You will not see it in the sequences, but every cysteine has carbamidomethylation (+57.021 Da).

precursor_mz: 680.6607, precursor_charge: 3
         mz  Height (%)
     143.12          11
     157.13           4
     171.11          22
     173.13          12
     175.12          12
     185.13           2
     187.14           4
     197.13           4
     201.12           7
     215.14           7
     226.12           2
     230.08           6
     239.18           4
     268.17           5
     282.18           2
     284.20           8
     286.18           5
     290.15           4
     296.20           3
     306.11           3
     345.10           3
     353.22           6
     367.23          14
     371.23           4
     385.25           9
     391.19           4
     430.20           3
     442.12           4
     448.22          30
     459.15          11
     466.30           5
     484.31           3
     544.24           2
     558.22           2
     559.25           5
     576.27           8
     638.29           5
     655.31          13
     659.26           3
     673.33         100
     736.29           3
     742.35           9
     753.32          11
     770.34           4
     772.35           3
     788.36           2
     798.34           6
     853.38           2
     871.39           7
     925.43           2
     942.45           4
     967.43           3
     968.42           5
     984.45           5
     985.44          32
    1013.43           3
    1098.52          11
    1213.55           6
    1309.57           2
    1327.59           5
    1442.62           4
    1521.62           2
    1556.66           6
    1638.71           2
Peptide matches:
1. VAITVNDNDLNTN(-nh3)PQGTDR | 0.75
Ion assignments: [(673.33, "y6"), (985.44, "y9"), (448.22, "y4"), (171.11, "b2"), (367.23, "b4-H2O"), (655.31, "y6-H2O"), (173.13, "int TV-CO"), (175.12, "y1"), (1098.52, "y10"), (459.15, "int NDND"), (143.12, "a2"), (753.32, "y7-NH3"), (385.25, "b4"), (576.27, "y5"), (284.20, "b3"), (215.14, "int IT"), (871.39, "y8"), (201.12, "int TV"), (230.08, "int ND"), (1213.55, "y11"), (1556.66, "y14"), (1327.59, "y12"), (466.30, "b5-H2O"), (286.18, "int AIT"), (559.25, "y5-NH3"), (268.17, "int AIT-H2O"), (968.42, "y9-NH3"), (197.13, "int IT-H2O"), (157.13, "int AI-CO"), (391.19, "y3"), (1442.62, "y13"), (770.34, "y7"), (290.15, "y2"), (942.45, "b9"), (187.14, "int IT-CO"), (430.20, "int TVND"), (345.10, "int DND"), (967.43, "y9-H2O"), (484.31, "b5"), (226.12, "int PQ"), (1309.57, "y12-H2O"), (185.13, "int AI"), (853.38, "y8-H2O"), (1638.71, "y15-NH3"), (925.43, "b9-NH3")]

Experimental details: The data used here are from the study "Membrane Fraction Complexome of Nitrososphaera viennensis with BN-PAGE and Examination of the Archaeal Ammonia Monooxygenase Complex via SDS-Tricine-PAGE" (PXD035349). The sample under study is from Nitrososphaera viennensis EN76. The study characterises the membrane protein complexes of the ammonia-oxidizing archaeon Nitrososphaera viennensis to determine the subunit composition of the ammonia monooxygenase (AMO) complex. Membrane proteins from bioreactor-grown cells were separated by blue native PAGE, and gel bands were analysed by proteomics. The main AMO band was further resolved by SDS-Tricine-PAGE, and an AmoC band was digested with trypsin, chymotrypsin or GluC to distinguish AmoC homologs. The peptides come from proteins digested with trypsin. Mass spectrometer used: Q Exactive HF. The software merged each recognised isotope cluster into one peak at charge 1.